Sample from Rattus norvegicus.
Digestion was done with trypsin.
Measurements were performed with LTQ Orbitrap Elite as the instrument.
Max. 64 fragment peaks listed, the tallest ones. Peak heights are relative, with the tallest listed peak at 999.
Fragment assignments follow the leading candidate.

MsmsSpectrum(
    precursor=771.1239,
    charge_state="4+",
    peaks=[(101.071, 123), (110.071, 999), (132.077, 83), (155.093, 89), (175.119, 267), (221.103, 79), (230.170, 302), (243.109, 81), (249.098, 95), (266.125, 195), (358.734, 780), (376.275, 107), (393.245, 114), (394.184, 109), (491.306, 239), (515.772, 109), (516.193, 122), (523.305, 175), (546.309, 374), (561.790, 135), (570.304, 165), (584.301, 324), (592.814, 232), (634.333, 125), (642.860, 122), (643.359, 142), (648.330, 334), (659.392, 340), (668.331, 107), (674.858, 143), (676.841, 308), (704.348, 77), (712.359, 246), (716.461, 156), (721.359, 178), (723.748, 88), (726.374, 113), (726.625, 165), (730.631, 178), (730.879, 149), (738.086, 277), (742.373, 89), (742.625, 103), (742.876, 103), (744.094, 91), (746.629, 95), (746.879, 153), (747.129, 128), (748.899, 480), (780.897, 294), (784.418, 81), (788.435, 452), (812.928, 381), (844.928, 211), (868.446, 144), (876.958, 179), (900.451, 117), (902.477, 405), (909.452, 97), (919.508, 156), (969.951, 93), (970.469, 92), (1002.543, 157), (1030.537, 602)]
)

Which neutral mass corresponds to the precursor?
That works out to 3080.466 Da: (m/z − 1.00728) × 4.

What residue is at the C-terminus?
R, that is, arginine.

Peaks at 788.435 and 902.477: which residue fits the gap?
That is a gap of 114.042, so it matches asparagine (N) (residue mass 114.043).

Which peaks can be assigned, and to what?
imm(H): 110.071
y4^2+: 358.734
b7: 1030.537
b5: 788.435
b6: 902.477
b3: 546.309
b4: 659.392
b9^2+: 648.330
b8^2+: 584.301
b10^2+: 676.841
whole tag: 230.170
y12-98^2+: 780.897
y1: 175.119
b11^2+: 712.359
y14-98^2+: 844.928
int(QH): 266.125
y7-98^2+: 523.305
a7: 1002.543
y4: 716.461
parent-98^4+ isotope: 746.879
y10-98^2+: 674.858
parent-98^4+ 2nd isotope: 747.129
imm(Q): 101.071
int(PDTSD): 516.193
y5-98^2+: 393.245
int(QHQ): 394.184
b10-17^2+: 668.331
parent-98^4+: 746.629
b16^2+: 969.951
int(NQ): 243.109

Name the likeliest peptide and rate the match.
(tmt)-STQLENQHQGAPDTSDLM(ox)S(ph)PSK(tmt)R
P(correct): 99%